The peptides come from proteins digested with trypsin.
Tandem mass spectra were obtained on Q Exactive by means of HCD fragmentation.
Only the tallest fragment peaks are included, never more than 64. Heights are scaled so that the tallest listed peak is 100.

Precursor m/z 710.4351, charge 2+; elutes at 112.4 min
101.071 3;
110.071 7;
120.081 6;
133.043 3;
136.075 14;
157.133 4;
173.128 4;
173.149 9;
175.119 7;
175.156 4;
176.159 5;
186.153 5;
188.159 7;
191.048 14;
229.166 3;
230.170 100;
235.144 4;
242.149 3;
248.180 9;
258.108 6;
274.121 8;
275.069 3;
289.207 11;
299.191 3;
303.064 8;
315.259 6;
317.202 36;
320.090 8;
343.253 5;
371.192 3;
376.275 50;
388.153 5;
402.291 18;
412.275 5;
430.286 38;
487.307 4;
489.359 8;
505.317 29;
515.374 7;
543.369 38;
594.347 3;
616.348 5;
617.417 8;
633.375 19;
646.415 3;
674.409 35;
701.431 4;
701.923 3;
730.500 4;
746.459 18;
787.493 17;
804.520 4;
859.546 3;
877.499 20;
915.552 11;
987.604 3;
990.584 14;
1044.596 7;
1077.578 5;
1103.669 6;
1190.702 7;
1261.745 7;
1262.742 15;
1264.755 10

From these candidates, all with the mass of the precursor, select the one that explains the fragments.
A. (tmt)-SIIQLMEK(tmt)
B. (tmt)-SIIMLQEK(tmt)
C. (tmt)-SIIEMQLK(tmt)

B, that is, (tmt)-SIIMLQEK(tmt).

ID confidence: 0.99
Fragment annotation: Imm-Q at 101.07 | whole tag at 230.17 | int LQ at 242.15 | int QE at 258.11 | a1 at 289.21 | b1 at 317.20 | int LQE at 371.19 | y1 at 376.28 | a2 at 402.29 | b2-H2O at 412.28 | b2 at 430.29 | y2-H2O at 487.31 | y2 at 505.32 | a3 at 515.37 | b3 at 543.37 | y3-NH3 at 616.35 | y3 at 633.38 | a4 at 646.42 | b4 at 674.41 | precursor-H2O(2+) at 701.43 | precursor-NH3(2+) at 701.92 | y4 at 746.46 | b5 at 787.49 | y5 at 877.50 | b6 at 915.55 | y6 at 990.58 | b7 at 1044.60 | y7 at 1103.67